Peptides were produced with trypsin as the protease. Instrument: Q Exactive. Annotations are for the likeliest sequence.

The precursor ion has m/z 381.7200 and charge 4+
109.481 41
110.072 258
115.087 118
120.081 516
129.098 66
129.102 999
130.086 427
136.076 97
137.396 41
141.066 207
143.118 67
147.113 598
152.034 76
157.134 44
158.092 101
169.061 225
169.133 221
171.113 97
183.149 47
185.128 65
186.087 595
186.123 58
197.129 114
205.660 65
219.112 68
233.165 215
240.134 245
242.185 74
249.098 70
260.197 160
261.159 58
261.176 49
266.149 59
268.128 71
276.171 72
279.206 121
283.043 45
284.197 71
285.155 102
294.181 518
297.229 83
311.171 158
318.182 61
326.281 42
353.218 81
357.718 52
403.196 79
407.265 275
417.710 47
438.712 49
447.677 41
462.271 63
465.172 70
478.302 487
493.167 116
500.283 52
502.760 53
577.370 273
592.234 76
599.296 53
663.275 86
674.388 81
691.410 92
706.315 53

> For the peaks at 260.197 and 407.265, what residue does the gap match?
Observed 147.068, residue mass 147.068, matched to phenylalanine (F).

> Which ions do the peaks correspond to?
110.072: imm. H
120.081: imm. F
129.102: y1-18
130.086: y1-17
147.113: y1
242.185: b2
260.197: y2
318.182: VAF internal
357.718: y6(2+)
407.265: y3
478.302: y4
577.370: y5
706.315: PVQDEH internal

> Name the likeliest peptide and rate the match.
LKPVQDEHVAFIK [high, 99%]

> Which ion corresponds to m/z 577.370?
The m/z 577.370 peak is y5, meaning the last 5 residues (VAFIK), charge 1+.

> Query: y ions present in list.
y1, y2, y3, y4, y5 and y6.

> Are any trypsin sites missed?
No, none.

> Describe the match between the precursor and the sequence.
The calculated value is m/z 381.7200, and the resulting error is +0.1 ppm.